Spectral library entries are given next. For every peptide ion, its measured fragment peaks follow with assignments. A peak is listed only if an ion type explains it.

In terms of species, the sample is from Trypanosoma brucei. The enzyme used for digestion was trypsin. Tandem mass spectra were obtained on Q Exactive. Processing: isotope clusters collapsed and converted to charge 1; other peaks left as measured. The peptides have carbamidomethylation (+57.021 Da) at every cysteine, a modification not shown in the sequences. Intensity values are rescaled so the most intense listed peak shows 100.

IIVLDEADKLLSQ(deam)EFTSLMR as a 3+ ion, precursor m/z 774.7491
102.06	3	immonium E
120.08	41	immonium F
173.13	3	internal LS-CO
175.12	23	y1
185.16	17	internal IV-CO
199.18	100	a2
201.12	6	internal LS
213.16	5	internal IV
217.08	3	internal SQ(deam)
227.18	73	b2
229.12	6	internal LD
306.16	6	y2
316.11	5	internal DEA
326.24	22	b3
431.14	3	internal DEAD
488.26	3	y4-H2O
506.28	19	y4
607.32	17	y5
754.39	31	y6
883.43	21	y7
884.94	6	y15 2+
942.46	16	y16 2+
997.57	3	b9
999.00	7	y17 2+
1012.48	6	y8
1048.54	29	y18 2+
1099.52	67	y9
1212.60	31	y10
1325.67	6	y11
2096.05	27	y18
Confidence: near certain, 99%

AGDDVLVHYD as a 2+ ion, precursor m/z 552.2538
101.07	19	a2
110.07	55	immonium H
129.07	38	b2
136.08	50	immonium Y
244.09	23	b3
288.08	14	internal GDD
297.11	11	y2
330.13	7	internal DDV
341.11	7	b4-H2O
350.22	33	internal LVH
359.12	25	b4
387.15	5	internal GDDV
400.20	7	internal VHY
430.19	15	a5
434.17	100	y3
449.29	5	internal VLVH
458.19	7	b5
513.28	9	internal LVHY
533.24	25	y4
646.32	30	y5
745.39	16	y6
860.42	12	y7
975.44	5	y8
1032.46	12	y9
Confidence: near certain, 99%